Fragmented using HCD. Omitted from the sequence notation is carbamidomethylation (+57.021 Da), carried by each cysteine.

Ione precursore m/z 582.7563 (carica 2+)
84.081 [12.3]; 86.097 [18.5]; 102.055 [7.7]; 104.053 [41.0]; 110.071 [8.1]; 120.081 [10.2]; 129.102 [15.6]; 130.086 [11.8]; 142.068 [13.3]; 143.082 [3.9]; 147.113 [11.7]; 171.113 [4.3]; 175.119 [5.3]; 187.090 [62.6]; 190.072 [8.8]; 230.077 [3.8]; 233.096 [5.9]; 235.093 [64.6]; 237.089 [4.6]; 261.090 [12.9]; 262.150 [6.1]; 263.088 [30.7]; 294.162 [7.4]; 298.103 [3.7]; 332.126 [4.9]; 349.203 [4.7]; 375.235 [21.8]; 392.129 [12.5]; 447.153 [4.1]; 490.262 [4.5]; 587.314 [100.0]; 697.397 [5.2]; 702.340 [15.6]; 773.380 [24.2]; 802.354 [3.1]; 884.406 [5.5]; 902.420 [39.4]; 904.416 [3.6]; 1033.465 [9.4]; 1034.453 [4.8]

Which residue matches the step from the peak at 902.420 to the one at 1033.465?
The residue mass of methionine (M) is 131.040, which matches the gap of 131.045.

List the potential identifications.
MMEADPDLSR
Match confidence: very high, 99%

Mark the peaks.
* 86.10 = imm L/I
* 102.06 = imm E
* 104.05 = imm M
* 175.12 = y1+
* 233.10 = internal ME-CO
* 235.09 = a2+
* 261.09 = internal ME
* 262.15 = y2+
* 263.09 = b2+
* 294.16 = y5++
* 332.13 = internal MEA
* 375.24 = y3+
* 392.13 = b3+
* 447.15 = internal MEAD
* 490.26 = y4+
* 587.31 = y5+
* 702.34 = y6+
* 773.38 = y7+
* 884.41 = y8-H2O+
* 902.42 = y8+
* 1033.47 = y9+

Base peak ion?
The peak at m/z 587.314 is assigned to y5+, which represents the last 5 residues (PDLSR), charge 1+.

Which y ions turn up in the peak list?
y1, y2, y3, y4, y5, y6, y7, y8 and y9.

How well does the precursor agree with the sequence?
Computed m/z 582.7548, giving +2.5 ppm error.